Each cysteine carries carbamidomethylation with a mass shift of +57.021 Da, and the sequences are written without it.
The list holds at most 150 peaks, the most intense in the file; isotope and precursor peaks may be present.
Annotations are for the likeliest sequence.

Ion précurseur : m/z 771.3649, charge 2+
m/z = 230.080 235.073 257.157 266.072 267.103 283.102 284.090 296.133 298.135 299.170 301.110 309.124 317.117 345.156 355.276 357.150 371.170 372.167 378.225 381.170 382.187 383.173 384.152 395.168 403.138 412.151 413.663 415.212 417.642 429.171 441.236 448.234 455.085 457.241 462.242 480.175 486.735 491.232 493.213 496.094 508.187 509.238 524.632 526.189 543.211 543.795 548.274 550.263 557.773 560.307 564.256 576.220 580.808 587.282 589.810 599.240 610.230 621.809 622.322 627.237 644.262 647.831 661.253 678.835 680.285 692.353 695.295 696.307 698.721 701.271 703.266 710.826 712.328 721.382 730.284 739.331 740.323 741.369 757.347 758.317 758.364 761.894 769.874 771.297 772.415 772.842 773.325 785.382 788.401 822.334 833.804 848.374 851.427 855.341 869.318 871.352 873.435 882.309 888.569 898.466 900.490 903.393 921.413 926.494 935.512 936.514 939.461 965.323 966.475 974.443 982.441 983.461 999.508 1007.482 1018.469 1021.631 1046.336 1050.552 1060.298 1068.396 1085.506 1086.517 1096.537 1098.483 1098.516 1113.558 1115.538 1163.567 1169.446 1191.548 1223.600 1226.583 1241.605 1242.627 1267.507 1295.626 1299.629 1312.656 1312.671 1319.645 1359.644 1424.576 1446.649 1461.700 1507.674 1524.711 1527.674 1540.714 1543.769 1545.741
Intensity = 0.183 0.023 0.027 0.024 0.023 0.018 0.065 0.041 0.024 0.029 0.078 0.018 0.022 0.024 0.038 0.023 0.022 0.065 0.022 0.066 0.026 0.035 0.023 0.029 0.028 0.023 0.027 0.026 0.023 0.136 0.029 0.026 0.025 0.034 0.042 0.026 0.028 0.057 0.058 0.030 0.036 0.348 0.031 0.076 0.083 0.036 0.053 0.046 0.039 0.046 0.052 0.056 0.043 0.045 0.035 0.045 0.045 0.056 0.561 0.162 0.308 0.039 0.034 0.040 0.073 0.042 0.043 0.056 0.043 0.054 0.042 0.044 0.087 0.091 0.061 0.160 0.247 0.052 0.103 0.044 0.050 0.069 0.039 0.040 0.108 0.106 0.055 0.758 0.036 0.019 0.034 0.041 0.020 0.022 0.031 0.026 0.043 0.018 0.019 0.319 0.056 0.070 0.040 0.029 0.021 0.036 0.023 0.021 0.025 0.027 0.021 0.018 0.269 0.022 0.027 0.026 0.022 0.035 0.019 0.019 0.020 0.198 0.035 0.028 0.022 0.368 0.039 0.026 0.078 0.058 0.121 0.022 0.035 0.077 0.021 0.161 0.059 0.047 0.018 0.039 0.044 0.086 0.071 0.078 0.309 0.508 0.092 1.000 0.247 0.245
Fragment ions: [(509.238, "y(4)+"), (622.322, "y(5)+"), (785.382, "y(6)+"), (898.466, "y(7)+"), (999.508, "y(8)+"), (1113.558, "y(9)+"), (1241.605, "y(10)+"), (1312.656, "y(11)+"), (230.080, "b(2)+"), (301.110, "b(3)+"), (429.171, "b(4)+"), (543.211, "b(5)+"), (644.262, "b(6)+"), (757.347, "b(7)+"), (491.232, "y(4)-H2O+"), (721.382, "y(6)-CH4SO+"), (935.512, "y(8)-CH4SO+"), (1096.537, "y(9)-NH3+"), (548.274, "y(9)-H2O++"), (1223.600, "y(10)-H2O+"), (1295.626, "y(11)-NH3+"), (647.831, "y(11)-H2O++"), (283.102, "b(3)-H2O+"), (284.090, "b(3)-NH3+"), (412.151, "b(4)-NH3+"), (526.189, "b(5)-NH3+"), (627.237, "b(6)-NH3+"), (739.331, "b(7)-H2O+"), (740.323, "b(7)-NH3+"), (903.393, "b(8)-NH3+"), (235.073, "int. M(+15.99)S"), (457.241, "int. QNTL")]
What it could be:
1) DNAQNTLYLQM(+15.99)SK | 99%
Modifications: oxidation on M11
Mass error: -2.5 ppm
Share of listed intensity explained: 42%
Stretches of unproven order: D1-N2, Q10-K13

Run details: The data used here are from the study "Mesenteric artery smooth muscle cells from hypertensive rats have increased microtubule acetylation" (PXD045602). The sample originates from Rattus norvegicus. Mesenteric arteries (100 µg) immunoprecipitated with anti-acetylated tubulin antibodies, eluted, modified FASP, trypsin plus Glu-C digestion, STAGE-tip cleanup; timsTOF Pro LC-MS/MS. Sample details: material: mesenteric artery; extract: anti-acetylated tubulin immunoprecipitation, trypsin and Glu-C digest. Proteins were subjected to digestion with trypsin. Spectra from timsTOF Pro. These are deconvoluted peaks, so an ion of higher charge, the precursor included, can appear at its 1+ m/z.